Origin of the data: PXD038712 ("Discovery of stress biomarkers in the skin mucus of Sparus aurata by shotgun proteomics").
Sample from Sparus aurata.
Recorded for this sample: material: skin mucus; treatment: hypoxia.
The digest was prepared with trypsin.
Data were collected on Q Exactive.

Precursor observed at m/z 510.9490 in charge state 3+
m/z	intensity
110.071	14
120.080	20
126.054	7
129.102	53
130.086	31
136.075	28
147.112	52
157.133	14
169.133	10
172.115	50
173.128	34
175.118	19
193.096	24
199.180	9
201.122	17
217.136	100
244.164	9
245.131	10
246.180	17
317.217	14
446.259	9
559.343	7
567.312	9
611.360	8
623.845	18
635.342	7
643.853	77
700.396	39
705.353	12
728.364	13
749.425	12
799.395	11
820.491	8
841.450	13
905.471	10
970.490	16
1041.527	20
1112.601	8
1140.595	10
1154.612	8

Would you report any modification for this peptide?
No reportable modification.

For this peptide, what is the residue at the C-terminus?
Lysine (K)

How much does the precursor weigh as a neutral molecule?
Using (m/z − 1.00728) × 3, the mass is 1529.825 Da.

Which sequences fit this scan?
MISRLQNEIEAVK [99%]

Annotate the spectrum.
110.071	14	?
120.080	20	?
126.054	7	?
129.102	53	y1-H2O
130.086	31	y1-NH3
136.075	28	?
147.112	52	y1
157.133	14	?
169.133	10	?
172.115	50	?
173.128	34	internal-IS-CO
175.118	19	?
193.096	24	?
199.180	9	?
201.122	17	internal-IS
217.136	100	a2
244.164	9	?
245.131	10	b2
246.180	17	y2
317.217	14	y3
446.259	9	y4
559.343	7	y5
567.312	9	?
611.360	8	?
623.845	18	?
635.342	7	y11-NH3++
643.853	77	y11++
700.396	39	y12++
705.353	12	?
728.364	13	?
749.425	12	?
799.395	11	?
820.491	8	?
841.450	13	?
905.471	10	?
970.490	16	?
1041.527	20	?
1112.601	8	?
1140.595	10	?
1154.612	8	?

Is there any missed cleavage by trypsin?
1, C-terminal to R4.

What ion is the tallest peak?
The peak at m/z 217.136 is the ion a2, which here means the first 2 residues (MI), charge 1+, minus CO.

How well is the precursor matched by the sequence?
The m/z should be 510.9485 in theory, so the error is +1.0 ppm.